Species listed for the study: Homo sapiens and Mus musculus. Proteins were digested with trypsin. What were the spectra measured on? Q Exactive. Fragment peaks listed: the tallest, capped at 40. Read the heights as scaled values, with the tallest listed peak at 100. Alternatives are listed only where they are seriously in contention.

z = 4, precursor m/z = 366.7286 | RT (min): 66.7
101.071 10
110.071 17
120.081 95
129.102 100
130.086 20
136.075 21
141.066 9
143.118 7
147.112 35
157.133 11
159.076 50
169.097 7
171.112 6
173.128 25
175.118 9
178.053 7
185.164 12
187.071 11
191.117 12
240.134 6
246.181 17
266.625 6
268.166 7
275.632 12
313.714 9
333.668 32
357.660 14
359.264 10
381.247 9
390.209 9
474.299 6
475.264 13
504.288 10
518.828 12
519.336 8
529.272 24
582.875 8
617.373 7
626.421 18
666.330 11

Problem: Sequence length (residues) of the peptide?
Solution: 14 residues long.

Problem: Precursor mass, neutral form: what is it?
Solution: 1462.885 Da, which is the difference m/z − 1.00728 multiplied by 4.

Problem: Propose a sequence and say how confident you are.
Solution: DALKGPQKPAVLVK
Certainty: high
Also possible: -

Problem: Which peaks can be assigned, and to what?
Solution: 129.102 (y1-H2O), 159.076 (a2), 147.112 (y1), 130.086 (y1-NH3), 626.421 (y6), 246.181 (y2), 518.828 (y10++), 187.071 (b2), 359.264 (y3), 101.071 (immonium Q), 313.714 (y6++), 381.247 (internal PAVL), 582.875 (y11++), 268.166 (internal PAV)

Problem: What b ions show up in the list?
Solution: b2.

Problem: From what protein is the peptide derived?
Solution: Dihydroorotate dehydrogenase (quinone), mitochondrial (Dhodh, O35435, Mus musculus), residues 241 to 254.